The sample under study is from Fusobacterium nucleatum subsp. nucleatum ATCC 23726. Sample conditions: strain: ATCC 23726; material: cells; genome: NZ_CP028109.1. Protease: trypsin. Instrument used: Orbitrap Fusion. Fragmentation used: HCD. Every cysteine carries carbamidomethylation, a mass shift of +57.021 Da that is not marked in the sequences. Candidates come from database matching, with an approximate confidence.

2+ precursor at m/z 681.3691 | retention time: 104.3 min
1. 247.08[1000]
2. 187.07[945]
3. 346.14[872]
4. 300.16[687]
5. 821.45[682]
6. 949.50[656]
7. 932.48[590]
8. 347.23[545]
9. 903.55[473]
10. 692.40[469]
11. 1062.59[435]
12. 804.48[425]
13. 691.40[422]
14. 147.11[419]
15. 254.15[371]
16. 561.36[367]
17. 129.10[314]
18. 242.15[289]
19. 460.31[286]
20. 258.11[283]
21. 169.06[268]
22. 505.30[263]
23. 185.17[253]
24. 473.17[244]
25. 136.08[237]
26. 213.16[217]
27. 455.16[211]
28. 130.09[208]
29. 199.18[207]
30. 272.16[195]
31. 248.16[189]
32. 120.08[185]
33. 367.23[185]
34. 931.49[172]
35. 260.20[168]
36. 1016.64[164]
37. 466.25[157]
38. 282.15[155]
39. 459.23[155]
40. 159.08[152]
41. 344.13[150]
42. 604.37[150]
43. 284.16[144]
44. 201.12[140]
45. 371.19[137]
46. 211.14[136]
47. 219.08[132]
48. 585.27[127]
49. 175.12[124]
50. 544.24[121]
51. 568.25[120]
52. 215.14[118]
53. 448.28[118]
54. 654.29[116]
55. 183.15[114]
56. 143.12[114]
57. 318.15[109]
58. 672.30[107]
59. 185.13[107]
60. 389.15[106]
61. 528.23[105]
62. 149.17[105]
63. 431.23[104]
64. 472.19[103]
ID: EGIIQEMTLSIK - 0.99
Formula: C59H104N14O20S; Theoretical neutral mass: 1360.7272 Da; Precursor error: -2.6 ppm; Bond coverage: 10 of 11; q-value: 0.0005; Protein's organism: Fusobacterium nucleatum; Neutral mass: 1360.724 Da; Residues the ladder does not order: E1-G2
Assignments:
129.10  y1-H2O
130.09  y1-NH3
147.11  y1
159.08  a2
169.06  b2-H2O
187.07  b2
201.12  int LS
215.14  int TL
242.15  int IQ
258.11  int QE
260.20  y2
272.16  a3
282.15  b3-H2O
300.16  b3
347.23  y3
371.19  int IQE
389.15  int QEM
460.31  y4
466.25  y8-H2O++
561.36  y5
692.40  y6
821.45  y7
931.49  y8-H2O
932.48  y8-NH3
949.50  y8
1062.59  y9
Probable second peptide in the scan: MDVIVISVGSLTK (2+, m/z 681.39): b2 247.08, y2 248.16, b3 346.14, y4 448.28, b4 459.23, y5 505.30, y6 604.37, y7 691.40, y8 804.48, y9 903.55, y10 1016.64